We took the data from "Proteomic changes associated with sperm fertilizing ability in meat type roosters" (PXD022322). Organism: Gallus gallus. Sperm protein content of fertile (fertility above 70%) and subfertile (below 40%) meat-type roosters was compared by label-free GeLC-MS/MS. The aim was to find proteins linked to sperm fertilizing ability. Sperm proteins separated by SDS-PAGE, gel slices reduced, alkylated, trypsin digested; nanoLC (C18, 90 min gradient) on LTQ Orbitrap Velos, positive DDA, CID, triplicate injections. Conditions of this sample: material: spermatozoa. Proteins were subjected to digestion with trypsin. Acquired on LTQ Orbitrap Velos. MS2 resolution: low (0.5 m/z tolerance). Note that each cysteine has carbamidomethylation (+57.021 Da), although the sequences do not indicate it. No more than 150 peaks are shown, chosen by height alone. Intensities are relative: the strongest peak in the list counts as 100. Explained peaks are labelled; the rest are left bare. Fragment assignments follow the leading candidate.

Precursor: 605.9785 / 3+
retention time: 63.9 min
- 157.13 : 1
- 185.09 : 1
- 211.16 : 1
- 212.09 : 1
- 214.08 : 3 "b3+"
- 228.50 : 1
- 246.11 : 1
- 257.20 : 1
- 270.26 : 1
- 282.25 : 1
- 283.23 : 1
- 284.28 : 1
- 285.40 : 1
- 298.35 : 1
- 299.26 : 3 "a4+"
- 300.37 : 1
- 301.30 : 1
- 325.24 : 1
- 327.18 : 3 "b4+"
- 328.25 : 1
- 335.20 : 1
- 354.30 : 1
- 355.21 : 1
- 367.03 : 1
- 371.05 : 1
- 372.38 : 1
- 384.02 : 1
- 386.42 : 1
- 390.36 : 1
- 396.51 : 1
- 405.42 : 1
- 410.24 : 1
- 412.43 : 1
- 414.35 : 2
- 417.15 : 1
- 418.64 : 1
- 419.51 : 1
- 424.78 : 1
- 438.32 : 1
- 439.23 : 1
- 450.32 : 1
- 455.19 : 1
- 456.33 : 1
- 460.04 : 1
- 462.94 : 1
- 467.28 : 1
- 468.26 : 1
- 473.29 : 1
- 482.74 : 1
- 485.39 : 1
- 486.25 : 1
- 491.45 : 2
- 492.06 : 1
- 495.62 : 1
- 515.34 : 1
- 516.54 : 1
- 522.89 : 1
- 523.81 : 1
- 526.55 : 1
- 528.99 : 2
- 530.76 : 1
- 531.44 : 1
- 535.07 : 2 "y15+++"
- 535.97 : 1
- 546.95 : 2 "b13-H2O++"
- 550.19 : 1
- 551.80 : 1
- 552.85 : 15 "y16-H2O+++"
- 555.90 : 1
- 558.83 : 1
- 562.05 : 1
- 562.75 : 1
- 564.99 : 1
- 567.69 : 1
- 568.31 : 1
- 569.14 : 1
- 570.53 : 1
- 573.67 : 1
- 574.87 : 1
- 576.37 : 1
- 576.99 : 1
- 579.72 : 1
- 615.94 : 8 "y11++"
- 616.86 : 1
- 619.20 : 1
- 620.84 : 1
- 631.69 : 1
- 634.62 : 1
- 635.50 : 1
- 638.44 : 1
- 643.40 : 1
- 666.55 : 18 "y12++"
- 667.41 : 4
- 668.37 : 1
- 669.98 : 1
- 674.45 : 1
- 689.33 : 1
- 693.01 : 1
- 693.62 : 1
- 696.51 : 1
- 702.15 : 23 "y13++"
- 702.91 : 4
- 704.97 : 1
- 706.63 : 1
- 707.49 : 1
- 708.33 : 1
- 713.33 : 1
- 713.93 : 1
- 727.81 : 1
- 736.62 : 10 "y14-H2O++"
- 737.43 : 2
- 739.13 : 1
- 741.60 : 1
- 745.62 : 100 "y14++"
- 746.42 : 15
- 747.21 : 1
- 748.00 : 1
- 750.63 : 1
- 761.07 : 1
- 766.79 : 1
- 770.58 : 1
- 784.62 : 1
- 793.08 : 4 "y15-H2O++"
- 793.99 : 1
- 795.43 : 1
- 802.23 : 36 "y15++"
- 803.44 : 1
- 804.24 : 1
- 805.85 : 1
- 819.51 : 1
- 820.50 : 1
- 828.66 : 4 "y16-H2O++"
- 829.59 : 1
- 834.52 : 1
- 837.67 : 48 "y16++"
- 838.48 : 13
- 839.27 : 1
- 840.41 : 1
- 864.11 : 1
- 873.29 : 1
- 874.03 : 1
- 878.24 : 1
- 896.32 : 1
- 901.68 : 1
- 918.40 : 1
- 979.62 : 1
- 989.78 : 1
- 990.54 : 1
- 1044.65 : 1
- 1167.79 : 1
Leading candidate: AAALSATGLAAVLSHM(+15.99)CR (prob. 99%)
Modifications: oxidation on M16; Molecular formula: C75H130N24O24S2; Monoisotopic mass: 1814.9131 Da; Precursor mass error: +0.3 ppm; Bonds covered: 6 of 17; Source protein: hexokinase (HK3, A0A8V0Y5M6); Residues: 519-536; Precursor neutral mass: 1814.914 Da; Order taken from the database: G8-R18